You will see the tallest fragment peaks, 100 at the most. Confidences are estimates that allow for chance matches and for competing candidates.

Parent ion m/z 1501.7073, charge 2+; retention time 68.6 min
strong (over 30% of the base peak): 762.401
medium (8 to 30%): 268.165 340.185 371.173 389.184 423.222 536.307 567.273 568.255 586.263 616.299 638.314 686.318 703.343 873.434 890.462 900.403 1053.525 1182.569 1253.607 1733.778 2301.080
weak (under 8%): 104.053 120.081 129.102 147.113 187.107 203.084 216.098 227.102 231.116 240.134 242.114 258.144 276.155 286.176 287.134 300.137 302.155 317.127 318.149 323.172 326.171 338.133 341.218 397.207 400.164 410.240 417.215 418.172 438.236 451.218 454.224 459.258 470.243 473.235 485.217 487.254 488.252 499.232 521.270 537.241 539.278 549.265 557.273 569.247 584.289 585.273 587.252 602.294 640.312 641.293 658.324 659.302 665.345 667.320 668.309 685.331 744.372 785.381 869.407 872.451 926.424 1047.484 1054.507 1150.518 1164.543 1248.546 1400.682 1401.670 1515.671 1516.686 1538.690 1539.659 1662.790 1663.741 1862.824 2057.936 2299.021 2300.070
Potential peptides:
* VSVMANTPSGPVEAFDFAEYQPELFEK [high]
PTMs: none; Precursor mass error: -1.8 ppm; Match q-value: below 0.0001; Species: Mus musculus; Neutral mass: 3001.400 Da; Order not fixed by the main ion series: V1-S2, P8-V12, A14-D16
Annotated peaks:
147.113: y1
276.155: y2
423.222: y3
536.307: y4
665.345: y5
762.401: y6
890.462: y7
1053.525: y8
1182.569: y9
1253.607: y10
1400.682: y11
1733.778: y14
1862.824: y15
2300.070: y20
187.107: b2
286.176: b3
417.215: b4
488.252: b5
602.294: b6
703.343: b7
129.102: y1-H2O
258.144: y2-H2O
872.451: y7-H2O
873.434: y7-NH3
1164.543: y9-H2O
268.165: b3-H2O
470.243: b5-H2O
584.289: b6-H2O
585.273: b6-NH3
685.331: b7-H2O
686.318: b7-NH3
869.407: b9-H2O
926.424: b10-H2O
203.084: int(MA)
216.098: int(NT)
227.102: int(PE)
231.116: int(VM)
242.114: int(PSG)
287.134: int(ANT)
300.137: int(SVM-H2O)
302.155: int(VMA)
317.127: int(MAN)
318.149: int(SVM)
326.171: int(PVE)
340.185: int(PEL)
389.184: int(YQP)
397.207: int(PVEA)
418.172: int(MANT)
438.236: int(PSGPV)
487.254: int(PELF)
567.273: int(PSGPVE)
616.299: int(PELFE)
659.302: int(PVEAFD)
104.053: imm. M
120.081: imm. F
2301.080: y20 isotope

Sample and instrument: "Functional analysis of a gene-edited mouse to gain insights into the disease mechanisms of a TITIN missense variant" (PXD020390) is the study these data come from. The sample under study is from Mus musculus. Heart proteins fractionated into myofilament and cytoplasmic fractions; digestion on S-Trap 96-well plates following the manufacturer's protocol; LC-MS/MS on a Q Exactive. Recorded for this sample: material: heart. The peptides come from proteins digested with trypsin. Spectra were acquired on Q Exactive.